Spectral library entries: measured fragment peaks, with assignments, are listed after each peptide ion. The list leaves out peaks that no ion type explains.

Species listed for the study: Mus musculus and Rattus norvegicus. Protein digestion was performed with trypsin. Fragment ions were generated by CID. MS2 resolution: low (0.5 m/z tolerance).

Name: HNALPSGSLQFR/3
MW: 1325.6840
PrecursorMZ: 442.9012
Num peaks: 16
252.05 168 b2
305.11 170 b3-H2O or y2-NH3
322.14 292 y2
323.17 385 b3
330.12 275 b7-H2O 2+
354.17 123 y6 2+
373.70 297 b8-H2O 2+
436.21 180 b4
450.20 999 y3
563.30 290 y4
620.37 137 b6
650.42 176 y5
689.33 76 y6-H2O
707.42 95 y6
746.35 281 b8-H2O
764.42 104 b8
How sure: near certain

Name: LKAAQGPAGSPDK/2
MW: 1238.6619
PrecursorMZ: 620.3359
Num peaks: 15
242.16 97 b2
359.15 135 y3
503.28 95 y5
574.34 204 y6
671.35 243 y7
710.37 101 y8-H2O
728.33 739 y8
729.42 105 y8 M+1
839.36 242 y9-NH3
856.48 104 y9
881.47 193 b10
927.43 349 y10
998.46 999 y11
999.51 134 y11 M+1
1093.69 106 b12
How sure: near certain